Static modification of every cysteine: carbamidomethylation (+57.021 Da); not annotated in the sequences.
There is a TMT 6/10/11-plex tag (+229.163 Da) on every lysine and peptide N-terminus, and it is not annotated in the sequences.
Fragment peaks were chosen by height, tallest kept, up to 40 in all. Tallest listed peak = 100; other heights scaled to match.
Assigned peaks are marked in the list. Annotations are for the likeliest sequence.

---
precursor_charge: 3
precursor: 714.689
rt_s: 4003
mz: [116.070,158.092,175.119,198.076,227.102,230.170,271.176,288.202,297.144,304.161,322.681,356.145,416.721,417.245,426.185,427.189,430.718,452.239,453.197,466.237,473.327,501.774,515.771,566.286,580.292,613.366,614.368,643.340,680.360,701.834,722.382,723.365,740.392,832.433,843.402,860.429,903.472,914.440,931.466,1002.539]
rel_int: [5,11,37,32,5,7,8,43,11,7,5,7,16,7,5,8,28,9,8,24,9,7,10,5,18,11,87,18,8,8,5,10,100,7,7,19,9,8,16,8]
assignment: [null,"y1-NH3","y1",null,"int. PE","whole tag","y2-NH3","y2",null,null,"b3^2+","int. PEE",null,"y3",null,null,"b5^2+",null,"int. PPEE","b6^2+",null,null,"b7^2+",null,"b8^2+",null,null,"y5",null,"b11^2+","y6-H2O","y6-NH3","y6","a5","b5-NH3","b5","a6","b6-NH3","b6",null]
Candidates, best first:
  REESEAVEAGDPPEELR: 0.99
Modified residues: only the fixed ones
Calculated monoisotopic mass: 2141.0439 Da
Matched intensity: 65%
Bond coverage: 10 of 16
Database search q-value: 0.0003
Protein: Tyrosine-protein phosphatase non-receptor type 23 (PTPN23, Q9H3S7)
Residues: 730-746

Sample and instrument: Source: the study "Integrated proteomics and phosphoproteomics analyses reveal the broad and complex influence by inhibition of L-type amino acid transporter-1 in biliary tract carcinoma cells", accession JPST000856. This one is from Homo sapiens. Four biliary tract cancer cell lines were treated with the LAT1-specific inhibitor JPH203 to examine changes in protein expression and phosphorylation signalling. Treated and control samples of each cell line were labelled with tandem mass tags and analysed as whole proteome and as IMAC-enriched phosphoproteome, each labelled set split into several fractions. Sample details: strain: KKU-213; material: biliary tract cancer cells; extract: whole proteome. Peptides were produced with trypsin as the protease. What were the spectra measured on? Q Exactive.